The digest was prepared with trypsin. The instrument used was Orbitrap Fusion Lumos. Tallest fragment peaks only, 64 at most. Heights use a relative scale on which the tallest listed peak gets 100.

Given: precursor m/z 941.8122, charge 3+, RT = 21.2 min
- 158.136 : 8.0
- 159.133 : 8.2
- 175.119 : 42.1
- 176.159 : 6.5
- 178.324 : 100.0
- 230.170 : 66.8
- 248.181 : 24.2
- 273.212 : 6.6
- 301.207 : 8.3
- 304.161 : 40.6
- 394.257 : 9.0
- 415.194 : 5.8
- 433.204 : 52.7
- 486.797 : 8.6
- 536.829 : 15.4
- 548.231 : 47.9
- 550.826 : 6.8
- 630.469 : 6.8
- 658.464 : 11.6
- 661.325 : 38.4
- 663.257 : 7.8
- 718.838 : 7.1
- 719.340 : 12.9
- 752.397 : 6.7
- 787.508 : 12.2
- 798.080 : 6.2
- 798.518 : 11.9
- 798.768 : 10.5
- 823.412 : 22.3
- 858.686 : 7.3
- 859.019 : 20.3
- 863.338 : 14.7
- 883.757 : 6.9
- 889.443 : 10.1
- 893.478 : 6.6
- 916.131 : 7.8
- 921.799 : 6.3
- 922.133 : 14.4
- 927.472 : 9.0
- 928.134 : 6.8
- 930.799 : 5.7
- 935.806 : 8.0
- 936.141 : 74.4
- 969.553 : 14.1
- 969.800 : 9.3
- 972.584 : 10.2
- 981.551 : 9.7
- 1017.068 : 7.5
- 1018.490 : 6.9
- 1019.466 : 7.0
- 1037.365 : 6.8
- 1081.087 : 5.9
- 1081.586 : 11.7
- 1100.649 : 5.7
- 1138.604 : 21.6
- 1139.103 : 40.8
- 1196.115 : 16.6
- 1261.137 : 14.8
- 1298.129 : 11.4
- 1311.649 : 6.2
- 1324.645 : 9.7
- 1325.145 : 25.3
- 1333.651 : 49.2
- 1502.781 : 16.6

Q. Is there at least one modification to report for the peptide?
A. Yes, the following: a TMT 6/10/11-plex tag on the N-terminus, a TMT 6/10/11-plex tag on K2 and a TMT 6/10/11-plex tag on K12.

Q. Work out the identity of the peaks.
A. 175.119 -> y1, 230.170 -> tag ion, 273.212 -> a1, 301.207 -> b1, 304.161 -> y2, 394.257 -> b3^2, 415.194 -> y3-H2O, 433.204 -> y3, 486.797 -> b5^2, 548.231 -> y4, 550.826 -> b6^2, 630.469 -> a2, 658.464 -> b2, 661.325 -> y9^2, 663.257 -> y5, 718.838 -> y10^2, 787.508 -> b3, 863.338 -> y7, 935.806 -> precursor-H2O^3, 936.141 -> precursor-NH3^3, 972.584 -> b5, 1081.087 -> b14^2, 1081.586 -> b14^2 13C, 1100.649 -> b6, 1138.604 -> b15^2, 1139.103 -> b15^2 13C, 1196.115 -> b16^2, 1502.781 -> b10

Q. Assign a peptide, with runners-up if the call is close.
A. [+229.1629]-AK[+229.1629]EANQGTEDTK[+229.1629]AEDDEER
Chance of being right: 99%

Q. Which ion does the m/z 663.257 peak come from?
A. m/z: 663.257 | Ion: y5 | Description: the last 5 residues (DDEER), charge 1+